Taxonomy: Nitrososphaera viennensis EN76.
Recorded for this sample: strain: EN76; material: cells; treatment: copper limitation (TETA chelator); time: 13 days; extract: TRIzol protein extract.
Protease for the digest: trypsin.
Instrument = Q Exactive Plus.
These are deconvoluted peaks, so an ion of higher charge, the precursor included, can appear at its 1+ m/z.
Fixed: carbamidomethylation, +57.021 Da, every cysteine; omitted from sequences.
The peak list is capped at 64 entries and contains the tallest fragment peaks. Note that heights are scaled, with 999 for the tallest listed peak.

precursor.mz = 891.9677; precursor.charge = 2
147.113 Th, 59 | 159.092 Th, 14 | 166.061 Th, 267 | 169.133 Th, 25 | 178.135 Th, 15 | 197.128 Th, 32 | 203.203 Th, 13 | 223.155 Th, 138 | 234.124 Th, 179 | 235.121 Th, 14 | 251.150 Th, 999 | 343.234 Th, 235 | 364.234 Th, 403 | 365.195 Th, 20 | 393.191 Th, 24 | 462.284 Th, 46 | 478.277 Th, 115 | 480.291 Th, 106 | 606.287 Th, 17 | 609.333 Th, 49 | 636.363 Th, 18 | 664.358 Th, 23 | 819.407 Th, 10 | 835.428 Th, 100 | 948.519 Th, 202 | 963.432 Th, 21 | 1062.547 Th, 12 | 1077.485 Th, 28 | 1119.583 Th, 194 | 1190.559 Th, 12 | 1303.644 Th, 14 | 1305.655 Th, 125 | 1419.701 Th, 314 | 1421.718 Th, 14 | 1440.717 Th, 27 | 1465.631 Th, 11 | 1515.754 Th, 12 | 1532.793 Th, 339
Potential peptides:
1. IHINWGNPEIEHPVK (99%)
Chemical formula: C82H123N23O22 | Error: -0.3 ppm | Matched intensity: 86% | Bond coverage: 10 of 14 | From protein: Putative digeranylgeranylglycerophospholipid reductase (NVIE_012510, A0A060HFV5) | Position in protein: 72-86 | Neutral mass: 1781.921 Da
Peak assignments:
147.113 Th, 59 = y1 | 159.092 Th, 14 = imm(W) | 166.061 Th, 267 = ? | 169.133 Th, 25 = internal-PV-CO | 178.135 Th, 15 = ? | 197.128 Th, 32 = internal-PV | 203.203 Th, 13 = ? | 223.155 Th, 138 = a2 | 234.124 Th, 179 = ? | 235.121 Th, 14 = internal-HP | 251.150 Th, 999 = b2 | 343.234 Th, 235 = y3 | 364.234 Th, 403 = b3 | 365.195 Th, 20 = internal-HIN | 393.191 Th, 24 = ? | 462.284 Th, 46 = y4-H2O | 478.277 Th, 115 = b4 | 480.291 Th, 106 = y4 | 606.287 Th, 17 = internal-PEIEH | 609.333 Th, 49 = y5 | 636.363 Th, 18 = a5 | 664.358 Th, 23 = b5 | 819.407 Th, 10 = ? | 835.428 Th, 100 = b7 | 948.519 Th, 202 = y8 | 963.432 Th, 21 = ? | 1062.547 Th, 12 = y9 | 1077.485 Th, 28 = ? | 1119.583 Th, 194 = y10 | 1190.559 Th, 12 = ? | 1303.644 Th, 14 = b11 | 1305.655 Th, 125 = y11 | 1419.701 Th, 314 = y12 | 1421.718 Th, 14 = ? | 1440.717 Th, 27 = b12 | 1465.631 Th, 11 = ? | 1515.754 Th, 12 = y13-NH3 | 1532.793 Th, 339 = y13